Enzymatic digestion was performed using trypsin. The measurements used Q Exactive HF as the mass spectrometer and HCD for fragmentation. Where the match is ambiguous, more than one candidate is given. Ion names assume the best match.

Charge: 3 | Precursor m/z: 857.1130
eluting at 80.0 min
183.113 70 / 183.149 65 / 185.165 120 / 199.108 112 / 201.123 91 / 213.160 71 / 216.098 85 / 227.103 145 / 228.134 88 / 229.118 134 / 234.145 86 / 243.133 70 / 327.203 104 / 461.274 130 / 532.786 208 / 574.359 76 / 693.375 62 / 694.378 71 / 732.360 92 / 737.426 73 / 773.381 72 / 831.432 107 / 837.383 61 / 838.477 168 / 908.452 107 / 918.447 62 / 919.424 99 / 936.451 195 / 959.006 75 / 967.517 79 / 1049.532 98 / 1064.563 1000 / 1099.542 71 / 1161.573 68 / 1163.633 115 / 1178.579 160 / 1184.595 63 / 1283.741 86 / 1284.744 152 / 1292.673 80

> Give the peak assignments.
234.145 -> y2; 461.274 -> y5; 574.359 -> y6; 737.426 -> y7; 838.477 -> y8; 967.517 -> y9; 1064.563 -> y10; 532.786 -> y10^2+; 1163.633 -> y11; 1292.673 -> y12; 213.160 -> b2; 327.203 -> b3; 773.381 -> b7; 936.451 -> b8; 1049.532 -> b9; 1178.579 -> b10; 918.447 -> b8-H2O; 919.424 -> b8-NH3; 185.165 -> a2; 908.452 -> a8; 183.113 -> int(LS-H2O); 199.108 -> int(PE-CO); 201.123 -> int(LS); 227.103 -> int(PE); 228.134 -> int(NL); 229.118 -> int(EV); 243.133 -> int(IE)

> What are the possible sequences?
LVNLSDMYIEVEVPETYLGAVSK
Est. probability: 0.99
Other possibilities: none found

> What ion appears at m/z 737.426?
The annotation at m/z 737.426 is y7, which stands for the last 7 residues (YLGAVSK), charge 1+.

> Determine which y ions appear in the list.
y2, y5, y6, y7, y8, y9, y10, y11 and y12.

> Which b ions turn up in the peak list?
b2, b3, b7, b8, b9 and b10.

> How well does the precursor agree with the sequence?
Calculation gives m/z 857.1084, hence an error of +5.4 ppm.